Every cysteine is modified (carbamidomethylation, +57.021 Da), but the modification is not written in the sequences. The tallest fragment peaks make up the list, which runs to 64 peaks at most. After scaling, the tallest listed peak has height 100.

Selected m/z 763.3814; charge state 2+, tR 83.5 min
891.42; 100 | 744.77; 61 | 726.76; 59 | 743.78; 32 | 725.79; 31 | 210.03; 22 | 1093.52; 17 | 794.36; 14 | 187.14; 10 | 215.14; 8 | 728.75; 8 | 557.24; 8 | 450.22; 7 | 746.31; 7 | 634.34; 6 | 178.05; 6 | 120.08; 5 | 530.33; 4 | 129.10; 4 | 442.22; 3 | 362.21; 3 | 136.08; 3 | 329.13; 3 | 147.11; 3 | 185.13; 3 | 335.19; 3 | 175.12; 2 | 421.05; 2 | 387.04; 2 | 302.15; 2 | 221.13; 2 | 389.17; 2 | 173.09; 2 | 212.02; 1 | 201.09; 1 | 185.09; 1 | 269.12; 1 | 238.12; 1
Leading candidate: TLFATTPCALDSTK (prob. 0.99)
Molecular formula: C66H108N16O23S
Calculated monoisotopic mass: 1524.7494 Da
Mass error: -0.8 ppm
Cleavages seen: 9 of 13
Precursor neutral mass: 1524.748 Da
Order not fixed by the main ion series: T1-L2, A9-L10, S12-T13
Matched peaks:
* 147.11 = y1 +K
* 335.19 = y3 +ST
* 450.22 = y4 +D
* 634.34 = y6 +AL
* 794.36 = y7 +C
* 891.42 = y8 +P
* 1093.52 = y10 +TT
* 215.14 = b2 +TL
* 362.21 = b3 +F
* 129.10 = y1-H2O
* 389.17 = y7-NH3 2+
* 187.14 = a2
* 329.13 = int. PCA
* 120.08 = imm. F

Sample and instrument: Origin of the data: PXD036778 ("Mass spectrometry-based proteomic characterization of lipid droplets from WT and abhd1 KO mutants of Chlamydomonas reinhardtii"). The sample originates from Chlamydomonas reinhardtii. Recorded for this sample: material: isolated lipid droplets; treatment: nitrogen starvation; genotype: abhd1-1 knockout. Digestion enzyme: trypsin. MS/MS acquired on Q Exactive HF.